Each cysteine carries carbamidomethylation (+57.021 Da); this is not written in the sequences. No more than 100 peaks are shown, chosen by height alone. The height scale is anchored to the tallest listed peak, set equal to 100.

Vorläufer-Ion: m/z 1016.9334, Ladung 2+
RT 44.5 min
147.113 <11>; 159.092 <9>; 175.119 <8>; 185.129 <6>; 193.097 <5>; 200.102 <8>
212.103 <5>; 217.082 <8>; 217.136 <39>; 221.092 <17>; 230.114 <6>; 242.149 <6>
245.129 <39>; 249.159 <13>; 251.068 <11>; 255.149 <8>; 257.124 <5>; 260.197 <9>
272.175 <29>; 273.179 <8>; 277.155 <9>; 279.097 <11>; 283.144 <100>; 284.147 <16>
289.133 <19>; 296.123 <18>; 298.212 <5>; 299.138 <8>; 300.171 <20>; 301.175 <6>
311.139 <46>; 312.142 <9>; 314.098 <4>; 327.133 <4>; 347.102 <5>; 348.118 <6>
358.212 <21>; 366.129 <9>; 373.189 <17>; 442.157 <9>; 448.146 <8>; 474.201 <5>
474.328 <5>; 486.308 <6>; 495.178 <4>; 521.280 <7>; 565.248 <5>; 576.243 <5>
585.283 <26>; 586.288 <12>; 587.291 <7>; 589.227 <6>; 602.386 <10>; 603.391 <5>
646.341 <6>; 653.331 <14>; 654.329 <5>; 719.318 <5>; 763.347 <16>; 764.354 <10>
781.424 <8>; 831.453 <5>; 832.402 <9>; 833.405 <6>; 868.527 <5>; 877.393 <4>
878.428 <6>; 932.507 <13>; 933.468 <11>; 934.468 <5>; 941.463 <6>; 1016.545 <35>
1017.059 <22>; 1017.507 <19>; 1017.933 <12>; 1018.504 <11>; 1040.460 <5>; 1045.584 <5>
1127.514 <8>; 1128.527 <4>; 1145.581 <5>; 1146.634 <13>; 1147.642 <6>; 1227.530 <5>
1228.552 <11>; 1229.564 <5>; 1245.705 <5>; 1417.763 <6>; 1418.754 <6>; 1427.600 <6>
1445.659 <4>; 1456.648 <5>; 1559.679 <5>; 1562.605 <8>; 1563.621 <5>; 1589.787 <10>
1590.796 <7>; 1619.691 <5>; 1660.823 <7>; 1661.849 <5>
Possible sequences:
#1 FYYDSETGECKPFIYGG 0.99
Calculated monoisotopic mass: 2031.8560 Da | Mass error: -1.9 ppm | Matched intensity: 31% | Bonds covered: 9 of 16 | Measured neutral mass: 2031.852 Da | Cleavage: one end was not made by the enzyme
Marked peaks: a2 (283.144); a2 iso1 (284.147); y3 (296.123); b2 (311.139); b2 iso1 (312.142); int(GEC) (347.102); int(YDS-H2O) (348.118); int(PFI) (358.212); int(YDS) (366.129); int(YYD) (442.157); int(TGEC) (448.146); b3 (474.201); int(KPFI) (486.308); b4 (589.227); y6 (653.331); y6 iso1 (654.329); y7 (781.424); y8 (941.463); y10 (1127.514); y10 iso1 (1128.527); y11 (1228.552); y11 iso1 (1229.564); y13-NH3 (1427.600); y14 (1559.679)

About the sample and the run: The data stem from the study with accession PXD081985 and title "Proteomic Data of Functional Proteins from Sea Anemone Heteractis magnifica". Recorded for this sample: organism: Heteractis magnifica; material: tentacle tissue. For digestion, trypsin was used. The mass spectrometer used was Q Exactive, with HCD as the fragmentation method.